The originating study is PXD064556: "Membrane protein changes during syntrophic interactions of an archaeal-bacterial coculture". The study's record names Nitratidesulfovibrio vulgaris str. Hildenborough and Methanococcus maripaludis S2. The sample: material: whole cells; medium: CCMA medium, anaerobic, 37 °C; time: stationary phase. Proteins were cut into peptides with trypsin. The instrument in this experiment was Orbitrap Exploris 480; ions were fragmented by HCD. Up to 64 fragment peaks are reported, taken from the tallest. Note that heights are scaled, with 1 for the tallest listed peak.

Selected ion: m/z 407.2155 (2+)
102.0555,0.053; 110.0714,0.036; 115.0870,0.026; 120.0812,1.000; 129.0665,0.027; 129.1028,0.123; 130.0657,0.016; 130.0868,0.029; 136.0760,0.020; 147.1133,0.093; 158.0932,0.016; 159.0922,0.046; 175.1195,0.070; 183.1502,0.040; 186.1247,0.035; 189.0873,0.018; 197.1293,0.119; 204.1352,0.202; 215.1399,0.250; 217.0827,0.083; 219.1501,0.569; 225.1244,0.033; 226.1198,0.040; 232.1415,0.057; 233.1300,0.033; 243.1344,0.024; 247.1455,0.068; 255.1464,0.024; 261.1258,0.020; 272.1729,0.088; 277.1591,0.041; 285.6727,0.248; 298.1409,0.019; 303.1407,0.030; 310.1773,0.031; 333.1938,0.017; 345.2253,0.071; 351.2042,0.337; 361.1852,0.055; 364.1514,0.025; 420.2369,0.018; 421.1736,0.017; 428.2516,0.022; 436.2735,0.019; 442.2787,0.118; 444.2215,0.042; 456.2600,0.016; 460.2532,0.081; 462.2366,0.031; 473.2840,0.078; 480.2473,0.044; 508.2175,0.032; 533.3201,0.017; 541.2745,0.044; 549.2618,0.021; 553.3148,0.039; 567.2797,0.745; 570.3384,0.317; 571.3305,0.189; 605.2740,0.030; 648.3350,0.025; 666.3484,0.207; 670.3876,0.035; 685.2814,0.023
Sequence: FVSEFGK
P(correct): 99%
Molecular formula: C39H56N8O11
Intensity explained: 59%
Backbone bonds with an ion: 6 of 6
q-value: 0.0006
Protein match: Probable dihydroorotate dehydrogenase B (NAD(+)), electron transfer subunit (pyrK, Q6LYR9)
Position in protein: 239-245
Protein's organism: Methanococcus maripaludis
Identified fragments: {"E immonium": 102.0555, "F immonium": 120.0812, "y1-H2O": 129.1028, "y1-NH3": 130.0868, "y1": 147.1133, "y2-H2O": 186.1247, "internal SE-CO": 189.0873, "y2": 204.1352, "internal SE": 217.0827, "a2": 219.1501, "b2": 247.1455, "y3-H2O": 333.1938, "y3": 351.2042, "internal SEF": 364.1514, "internal SEFG": 421.1736, "y4-H2O": 462.2366, "y4": 480.2473, "y5": 567.2797, "y6-H2O": 648.3350, "y6": 666.3484}